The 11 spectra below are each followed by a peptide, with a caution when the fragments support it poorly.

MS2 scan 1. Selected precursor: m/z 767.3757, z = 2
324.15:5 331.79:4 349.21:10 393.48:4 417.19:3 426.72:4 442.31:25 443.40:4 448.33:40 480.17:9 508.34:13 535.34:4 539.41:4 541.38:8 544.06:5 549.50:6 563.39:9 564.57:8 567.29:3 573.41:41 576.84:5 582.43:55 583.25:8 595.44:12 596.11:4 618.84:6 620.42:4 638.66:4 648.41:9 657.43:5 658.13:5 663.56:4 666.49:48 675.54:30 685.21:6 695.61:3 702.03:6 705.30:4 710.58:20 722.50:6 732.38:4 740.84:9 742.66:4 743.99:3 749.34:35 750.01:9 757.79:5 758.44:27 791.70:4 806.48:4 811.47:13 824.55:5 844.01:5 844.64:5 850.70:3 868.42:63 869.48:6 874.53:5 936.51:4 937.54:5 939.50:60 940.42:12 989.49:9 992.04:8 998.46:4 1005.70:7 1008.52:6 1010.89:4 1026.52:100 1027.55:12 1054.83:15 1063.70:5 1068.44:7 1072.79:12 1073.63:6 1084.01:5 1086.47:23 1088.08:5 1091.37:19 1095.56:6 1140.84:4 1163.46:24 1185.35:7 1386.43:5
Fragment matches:
349.21: y3 +SSR
448.33: y4 +V
563.39: y5 +D
811.47: y7 +TF
868.42: y8 +G
939.50: y9 +A
1026.52: y10 +S
1163.46: y11 +H
582.43: y11 2+
675.54: y12 2+ +W
508.34: b4
595.44: b5 +S
666.49: b6 +A
824.55: b8 +GT
1086.47: b10 +FD
1008.52: y10-H2O
573.41: y11-H2O 2+
648.41: b6-H2O
806.48: b8-H2O
567.29: a5
758.44: precursor-H2O 2+
869.48: y8 iso1
940.42: y9 iso1
1027.55: y10 iso1
Best match: LAWHSAGTFDVSSR
P(correct): 0.99
Mods: none
Precursor mass error: -0.2 ppm
From protein: L-ascorbate peroxidase 2, cytosolic (APX2, Q9FE01)
Location: 40-53
Protein's organism: Oryza sativa
Observed mass: 1532.737 Da

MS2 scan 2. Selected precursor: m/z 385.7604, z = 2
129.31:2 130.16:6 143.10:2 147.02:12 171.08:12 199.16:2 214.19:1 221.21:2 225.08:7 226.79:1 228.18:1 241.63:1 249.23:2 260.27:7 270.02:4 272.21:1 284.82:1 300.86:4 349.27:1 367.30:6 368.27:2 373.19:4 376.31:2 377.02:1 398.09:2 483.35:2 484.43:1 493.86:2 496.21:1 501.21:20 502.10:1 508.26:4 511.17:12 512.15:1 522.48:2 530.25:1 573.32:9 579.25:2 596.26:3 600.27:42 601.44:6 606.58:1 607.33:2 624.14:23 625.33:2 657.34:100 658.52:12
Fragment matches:
147.02: y1 +K
373.19: y3 +II
501.21: y4 +Q
600.27: y5 +V
657.34: y6 +G
171.08: b2 +IG
270.02: b3 +V
398.09: b4 +Q
511.17: b5 +I
143.10: a2
596.26: a6
502.10: y4 iso1
512.15: b5 iso1
601.44: y5 iso1
658.52: y6 iso1
Best match: IGVQIIK
P(correct): 0.90
Mods: none
Precursor mass error: +0.1 ppm
Observed mass: 769.506 Da

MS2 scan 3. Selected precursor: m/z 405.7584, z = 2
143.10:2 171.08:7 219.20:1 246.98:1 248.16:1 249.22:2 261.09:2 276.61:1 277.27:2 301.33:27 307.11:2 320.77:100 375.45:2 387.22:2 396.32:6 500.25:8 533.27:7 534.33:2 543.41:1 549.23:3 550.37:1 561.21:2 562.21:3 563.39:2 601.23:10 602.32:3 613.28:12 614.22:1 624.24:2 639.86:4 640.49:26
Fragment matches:
640.49: y6
320.77: y6 2+
171.08: b2 +VA
549.23: b6-H2O
550.37: b6-H2O iso1
Best match: VAPVSLPK
P(correct): 0.35
Observed mass: 809.502 Da

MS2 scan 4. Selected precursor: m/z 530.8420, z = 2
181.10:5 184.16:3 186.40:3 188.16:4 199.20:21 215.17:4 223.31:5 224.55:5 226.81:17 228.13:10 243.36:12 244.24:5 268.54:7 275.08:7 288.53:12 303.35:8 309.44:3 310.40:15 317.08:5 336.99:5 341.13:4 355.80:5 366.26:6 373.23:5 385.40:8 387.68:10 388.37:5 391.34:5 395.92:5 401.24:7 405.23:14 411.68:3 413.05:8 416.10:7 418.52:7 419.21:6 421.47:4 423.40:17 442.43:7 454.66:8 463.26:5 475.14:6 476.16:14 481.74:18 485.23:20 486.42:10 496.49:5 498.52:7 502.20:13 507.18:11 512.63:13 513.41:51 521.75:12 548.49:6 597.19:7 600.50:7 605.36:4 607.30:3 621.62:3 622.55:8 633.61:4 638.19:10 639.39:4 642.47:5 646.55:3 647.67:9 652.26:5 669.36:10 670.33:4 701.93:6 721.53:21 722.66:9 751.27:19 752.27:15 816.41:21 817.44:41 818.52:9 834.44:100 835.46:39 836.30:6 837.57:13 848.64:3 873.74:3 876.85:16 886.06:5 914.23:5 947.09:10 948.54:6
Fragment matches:
310.40: y2 +YK
423.40: y3 +I
721.53: y6 +NAL
834.44: y7 +L
405.23: y3-H2O
817.44: y7-NH3
199.20: a2
521.75: precursor-H2O 2+
722.66: y6 iso1
818.52: y7-NH3 iso1
835.46: y7 iso1
Best match: ILLNALIYK
P(correct): 0.85
Mods: none
Precursor mass error: +0.2 ppm
Observed mass: 1059.669 Da

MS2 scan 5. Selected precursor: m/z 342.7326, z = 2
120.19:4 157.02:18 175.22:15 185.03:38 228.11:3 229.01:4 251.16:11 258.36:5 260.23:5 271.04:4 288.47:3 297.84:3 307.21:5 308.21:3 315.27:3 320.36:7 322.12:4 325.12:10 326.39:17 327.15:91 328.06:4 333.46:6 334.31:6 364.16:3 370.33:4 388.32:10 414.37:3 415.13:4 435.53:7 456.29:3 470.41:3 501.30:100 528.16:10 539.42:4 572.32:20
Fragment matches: none
Best match: no confident match
Observed mass: 683.451 Da

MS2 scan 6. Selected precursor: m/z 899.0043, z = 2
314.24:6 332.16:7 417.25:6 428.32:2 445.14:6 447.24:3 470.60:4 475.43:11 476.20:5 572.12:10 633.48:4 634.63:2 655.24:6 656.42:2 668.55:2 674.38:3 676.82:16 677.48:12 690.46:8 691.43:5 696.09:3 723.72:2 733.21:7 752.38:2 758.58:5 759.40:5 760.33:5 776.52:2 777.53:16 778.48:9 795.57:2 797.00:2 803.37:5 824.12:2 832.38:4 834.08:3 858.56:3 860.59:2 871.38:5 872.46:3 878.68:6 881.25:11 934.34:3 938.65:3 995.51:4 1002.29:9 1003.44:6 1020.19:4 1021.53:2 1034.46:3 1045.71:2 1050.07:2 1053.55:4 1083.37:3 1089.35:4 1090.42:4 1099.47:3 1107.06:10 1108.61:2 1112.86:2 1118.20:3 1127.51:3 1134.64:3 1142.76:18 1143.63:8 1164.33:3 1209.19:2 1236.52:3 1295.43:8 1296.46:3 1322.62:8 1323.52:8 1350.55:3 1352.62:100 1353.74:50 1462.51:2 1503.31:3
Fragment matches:
572.12: y12 2+
1352.62: y14 +PL
676.82: y14 2+
332.16: b3 +MSL
445.14: b4 +I
655.24: b6 +PL
752.38: b7 +P
1322.62: b13
1021.53: b10-H2O
417.25: a4
656.42: b6 iso1
1323.52: b13 iso1
1353.74: y14 iso1
Best match: MSLIPLPGMVGLIPSGSK
P(correct): 0.80
Observed mass: 1795.994 Da

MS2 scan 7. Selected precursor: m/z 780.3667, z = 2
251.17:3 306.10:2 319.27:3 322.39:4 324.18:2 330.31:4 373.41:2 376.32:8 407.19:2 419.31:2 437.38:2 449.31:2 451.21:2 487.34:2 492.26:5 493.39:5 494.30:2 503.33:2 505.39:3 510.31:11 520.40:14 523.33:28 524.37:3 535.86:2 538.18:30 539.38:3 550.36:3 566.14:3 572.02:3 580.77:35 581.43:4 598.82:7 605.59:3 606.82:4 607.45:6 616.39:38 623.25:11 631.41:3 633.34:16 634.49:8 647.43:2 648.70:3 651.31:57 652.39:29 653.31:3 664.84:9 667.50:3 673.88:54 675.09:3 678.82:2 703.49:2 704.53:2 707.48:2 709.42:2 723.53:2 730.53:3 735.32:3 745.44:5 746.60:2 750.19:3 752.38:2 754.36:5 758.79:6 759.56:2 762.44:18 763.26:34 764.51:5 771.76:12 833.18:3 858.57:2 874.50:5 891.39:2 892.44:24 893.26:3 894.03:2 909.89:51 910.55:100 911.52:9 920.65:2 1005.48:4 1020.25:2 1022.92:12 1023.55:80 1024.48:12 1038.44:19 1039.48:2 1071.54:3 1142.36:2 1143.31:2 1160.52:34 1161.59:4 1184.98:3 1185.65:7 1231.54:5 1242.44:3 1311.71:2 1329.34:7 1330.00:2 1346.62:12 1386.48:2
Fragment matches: none
Best match: unassigned
Observed mass: 1558.719 Da

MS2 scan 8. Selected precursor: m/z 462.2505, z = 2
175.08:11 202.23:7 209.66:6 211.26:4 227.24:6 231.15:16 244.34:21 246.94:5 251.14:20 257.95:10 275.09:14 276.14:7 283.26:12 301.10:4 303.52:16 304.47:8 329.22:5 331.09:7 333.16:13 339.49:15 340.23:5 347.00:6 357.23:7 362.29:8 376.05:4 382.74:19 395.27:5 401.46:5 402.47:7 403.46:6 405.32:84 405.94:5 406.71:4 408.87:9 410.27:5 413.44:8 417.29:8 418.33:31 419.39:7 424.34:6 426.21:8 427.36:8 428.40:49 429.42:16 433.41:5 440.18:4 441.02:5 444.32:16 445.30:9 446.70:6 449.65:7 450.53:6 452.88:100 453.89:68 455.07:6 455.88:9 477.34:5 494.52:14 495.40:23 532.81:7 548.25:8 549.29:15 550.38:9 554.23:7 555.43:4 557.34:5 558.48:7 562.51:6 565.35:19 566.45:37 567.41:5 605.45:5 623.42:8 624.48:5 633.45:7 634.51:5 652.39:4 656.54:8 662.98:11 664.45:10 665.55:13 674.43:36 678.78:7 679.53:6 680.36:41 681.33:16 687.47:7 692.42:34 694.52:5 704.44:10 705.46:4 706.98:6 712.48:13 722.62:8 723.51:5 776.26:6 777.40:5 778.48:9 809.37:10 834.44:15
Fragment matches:
244.34: y2 +PK
494.52: y4 +HI
623.42: y5 +E
722.62: y6 +V
202.23: b2 +SN
680.36: b6
605.45: y5-H2O
283.26: b3-H2O
549.29: b5-H2O
452.88: precursor-H2O 2+
681.33: b6 iso1
Best match: SNVEHIPK
P(correct): 0.90
Mods: none
Precursor mass error: -0.8 ppm
From protein: Uncharacterized protein (OsJ_08332, B9F2X6)
Location: 647-654
Protein's organism: Oryza sativa
Observed mass: 922.486 Da

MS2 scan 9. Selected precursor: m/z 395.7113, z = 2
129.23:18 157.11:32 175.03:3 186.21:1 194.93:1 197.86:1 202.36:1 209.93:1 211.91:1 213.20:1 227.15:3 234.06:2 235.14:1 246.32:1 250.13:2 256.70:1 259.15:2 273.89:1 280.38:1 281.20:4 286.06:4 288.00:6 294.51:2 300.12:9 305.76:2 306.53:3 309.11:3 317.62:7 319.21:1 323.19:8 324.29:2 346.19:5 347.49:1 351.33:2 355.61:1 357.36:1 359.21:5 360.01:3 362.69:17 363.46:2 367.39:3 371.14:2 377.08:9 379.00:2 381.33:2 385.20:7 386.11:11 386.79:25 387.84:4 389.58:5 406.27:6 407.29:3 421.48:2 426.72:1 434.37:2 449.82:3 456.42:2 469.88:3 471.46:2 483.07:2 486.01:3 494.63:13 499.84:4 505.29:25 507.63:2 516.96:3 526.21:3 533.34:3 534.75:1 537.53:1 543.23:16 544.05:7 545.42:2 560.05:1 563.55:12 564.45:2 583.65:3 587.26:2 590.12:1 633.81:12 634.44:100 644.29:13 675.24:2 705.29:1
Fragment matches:
406.27: y3 +C[Carbamidomethyl]VK
505.29: y4 +V
634.44: y5 +E
157.11: b2 +GV
286.06: b3 +E
385.20: b4 +V
644.29: b6 +C[Carbamidomethyl]V
129.23: a2 or y1-H2O
386.79: precursor-H2O 2+
Best match: GVEVC[Carbamidomethyl]VK
P(correct): 0.85
Mods: carbamidomethylation on C5
Precursor mass error: +3.2 ppm
Observed mass: 789.408 Da

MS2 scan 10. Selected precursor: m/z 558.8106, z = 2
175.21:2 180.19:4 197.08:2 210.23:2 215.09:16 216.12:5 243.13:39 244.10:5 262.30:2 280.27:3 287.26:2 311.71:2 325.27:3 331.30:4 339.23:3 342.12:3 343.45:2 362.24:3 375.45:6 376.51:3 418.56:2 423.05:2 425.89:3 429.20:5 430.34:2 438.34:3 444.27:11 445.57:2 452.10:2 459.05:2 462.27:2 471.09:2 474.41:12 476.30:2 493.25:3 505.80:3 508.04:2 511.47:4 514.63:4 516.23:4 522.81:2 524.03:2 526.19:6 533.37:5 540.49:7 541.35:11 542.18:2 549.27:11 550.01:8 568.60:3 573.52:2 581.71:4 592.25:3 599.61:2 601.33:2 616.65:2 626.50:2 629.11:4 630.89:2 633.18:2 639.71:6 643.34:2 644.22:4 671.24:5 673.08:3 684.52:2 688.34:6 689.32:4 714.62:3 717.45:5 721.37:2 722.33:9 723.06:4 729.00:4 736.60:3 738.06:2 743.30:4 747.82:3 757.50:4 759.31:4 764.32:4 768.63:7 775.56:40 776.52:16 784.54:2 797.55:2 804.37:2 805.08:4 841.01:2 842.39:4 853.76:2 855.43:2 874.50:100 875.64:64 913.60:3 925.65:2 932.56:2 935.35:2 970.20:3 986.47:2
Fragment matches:
474.41: y4
688.34: y6 +DV
775.56: y7 +S
874.50: y8 +V
243.13: b2 +LE
342.12: b3 +V
429.20: b4 +S
643.34: b6 +DV
757.50: y7-H2O
526.19: b5-H2O
215.09: a2
776.52: y7 iso1
875.64: y8 iso1
Best match: LEVSDVVVEK
P(correct): 0.95
Mods: none
Precursor mass error: -0.7 ppm
From protein: Reticulon-like protein (Os04g0670000, A0A0P0WG55)
Location: 86-95
Protein's organism: Oryza sativa
Observed mass: 1115.607 Da

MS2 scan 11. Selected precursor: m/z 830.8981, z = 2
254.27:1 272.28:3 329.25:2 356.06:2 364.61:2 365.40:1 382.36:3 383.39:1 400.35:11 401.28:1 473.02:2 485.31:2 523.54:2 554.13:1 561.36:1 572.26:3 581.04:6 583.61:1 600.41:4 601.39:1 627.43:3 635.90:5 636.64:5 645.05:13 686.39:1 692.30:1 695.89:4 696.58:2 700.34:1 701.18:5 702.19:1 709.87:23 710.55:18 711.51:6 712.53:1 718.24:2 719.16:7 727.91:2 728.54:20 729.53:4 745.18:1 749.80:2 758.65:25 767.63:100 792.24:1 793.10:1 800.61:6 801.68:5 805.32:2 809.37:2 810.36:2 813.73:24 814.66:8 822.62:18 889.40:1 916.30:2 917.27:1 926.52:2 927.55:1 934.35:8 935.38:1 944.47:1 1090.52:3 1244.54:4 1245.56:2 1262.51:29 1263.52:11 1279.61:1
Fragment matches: none
Best match: not identified
Observed mass: 1659.782 Da

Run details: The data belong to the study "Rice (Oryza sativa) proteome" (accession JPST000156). The sample was prepared from Oryza sativa. Shotgun proteogenomics of undifferentiated cultured rice cells to build a proteome database that maps peptides to the rice genome and finds novel gene features. Tryptic digests were analysed unfractionated or after strong cation exchange or isoelectric focusing fractionation. Tryptic digests of cultured rice cell proteins, optionally fractionated by SCX or IEF; nanoLC-MS/MS on an LTQ Orbitrap hybrid ion trap-orbitrap. For digestion, trypsin was used. Instrument = LTQ Orbitrap. Expect fragment mass errors of up to 0.5 m/z.